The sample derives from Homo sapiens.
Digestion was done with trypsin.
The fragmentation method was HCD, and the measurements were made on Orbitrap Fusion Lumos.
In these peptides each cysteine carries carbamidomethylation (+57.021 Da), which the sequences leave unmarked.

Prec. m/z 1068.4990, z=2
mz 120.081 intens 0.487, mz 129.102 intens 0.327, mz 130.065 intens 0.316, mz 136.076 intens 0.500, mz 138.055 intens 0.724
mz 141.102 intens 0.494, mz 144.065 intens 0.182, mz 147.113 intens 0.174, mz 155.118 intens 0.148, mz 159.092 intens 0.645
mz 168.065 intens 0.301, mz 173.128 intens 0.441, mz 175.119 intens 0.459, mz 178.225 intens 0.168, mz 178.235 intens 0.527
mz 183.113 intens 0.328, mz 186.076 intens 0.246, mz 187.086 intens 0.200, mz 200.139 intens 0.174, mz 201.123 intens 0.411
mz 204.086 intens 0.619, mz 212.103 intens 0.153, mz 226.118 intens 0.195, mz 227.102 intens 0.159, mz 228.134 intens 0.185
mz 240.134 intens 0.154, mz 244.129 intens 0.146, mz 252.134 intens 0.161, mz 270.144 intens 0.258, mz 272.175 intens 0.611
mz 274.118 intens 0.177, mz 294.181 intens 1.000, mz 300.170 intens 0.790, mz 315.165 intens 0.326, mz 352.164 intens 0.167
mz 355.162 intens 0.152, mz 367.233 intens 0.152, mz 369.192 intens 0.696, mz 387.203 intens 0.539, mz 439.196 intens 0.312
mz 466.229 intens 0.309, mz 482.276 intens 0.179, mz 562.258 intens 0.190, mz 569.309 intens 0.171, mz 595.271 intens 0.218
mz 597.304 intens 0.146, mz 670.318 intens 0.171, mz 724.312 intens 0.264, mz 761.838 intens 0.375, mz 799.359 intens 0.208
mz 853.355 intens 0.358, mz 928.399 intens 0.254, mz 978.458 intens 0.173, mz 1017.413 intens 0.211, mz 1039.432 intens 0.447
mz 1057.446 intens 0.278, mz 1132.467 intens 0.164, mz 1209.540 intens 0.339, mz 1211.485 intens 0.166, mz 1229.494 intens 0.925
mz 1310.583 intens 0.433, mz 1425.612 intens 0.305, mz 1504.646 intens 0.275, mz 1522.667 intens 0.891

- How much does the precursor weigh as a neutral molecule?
  2134.983 Da. Working: subtract the proton mass 1.00728 from the m/z, then multiply by 2.

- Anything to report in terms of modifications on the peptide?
  Nope.

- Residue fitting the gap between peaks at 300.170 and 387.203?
  Gap 87.033: serine (S), residue mass 87.032.

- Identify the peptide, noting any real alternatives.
  LWSLNPDTGLWEEEGDFK (0.99)

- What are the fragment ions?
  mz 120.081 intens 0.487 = imm(F), mz 129.102 intens 0.327 = y1-H2O, mz 130.065 intens 0.316 = ?, mz 136.076 intens 0.500 = ?, mz 138.055 intens 0.724 = ?
mz 141.102 intens 0.494 = ?, mz 144.065 intens 0.182 = ?, mz 147.113 intens 0.174 = y1, mz 155.118 intens 0.148 = ?, mz 159.092 intens 0.645 = imm(W)
mz 168.065 intens 0.301 = ?, mz 173.128 intens 0.441 = int. SL-CO, mz 175.119 intens 0.459 = ?, mz 178.225 intens 0.168 = ?, mz 178.235 intens 0.527 = ?
mz 183.113 intens 0.328 = int. SL-H2O, mz 186.076 intens 0.246 = ?, mz 187.086 intens 0.200 = ?, mz 200.139 intens 0.174 = int. LN-CO, mz 201.123 intens 0.411 = int. SL
mz 204.086 intens 0.619 = ?, mz 212.103 intens 0.153 = int. NP, mz 226.118 intens 0.195 = ?, mz 227.102 intens 0.159 = ?, mz 228.134 intens 0.185 = int. LN
mz 240.134 intens 0.154 = ?, mz 244.129 intens 0.146 = ?, mz 252.134 intens 0.161 = ?, mz 270.144 intens 0.258 = ?, mz 272.175 intens 0.611 = a2
mz 274.118 intens 0.177 = int. WS, mz 294.181 intens 1.000 = y2, mz 300.170 intens 0.790 = b2, mz 315.165 intens 0.326 = int. SLN, mz 352.164 intens 0.167 = ?
mz 355.162 intens 0.152 = ?, mz 367.233 intens 0.152 = ?, mz 369.192 intens 0.696 = b3-H2O, mz 387.203 intens 0.539 = b3, mz 439.196 intens 0.312 = ?
mz 466.229 intens 0.309 = y4, mz 482.276 intens 0.179 = b4-H2O, mz 562.258 intens 0.190 = ?, mz 569.309 intens 0.171 = ?, mz 595.271 intens 0.218 = y5
mz 597.304 intens 0.146 = b5-NH3, mz 670.318 intens 0.171 = int. PDTGLW, mz 724.312 intens 0.264 = y6, mz 761.838 intens 0.375 = y13(2+), mz 799.359 intens 0.208 = ?
mz 853.355 intens 0.358 = y7, mz 928.399 intens 0.254 = ?, mz 978.458 intens 0.173 = ?, mz 1017.413 intens 0.211 = ?, mz 1039.432 intens 0.447 = y8
mz 1057.446 intens 0.278 = ?, mz 1132.467 intens 0.164 = ?, mz 1209.540 intens 0.339 = y10, mz 1211.485 intens 0.166 = ?, mz 1229.494 intens 0.925 = ?
mz 1310.583 intens 0.433 = y11, mz 1425.612 intens 0.305 = y12, mz 1504.646 intens 0.275 = y13-H2O, mz 1522.667 intens 0.891 = y13

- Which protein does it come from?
  Cartilage intermediate layer protein 1 (CILP, O75339), residues 698 to 715.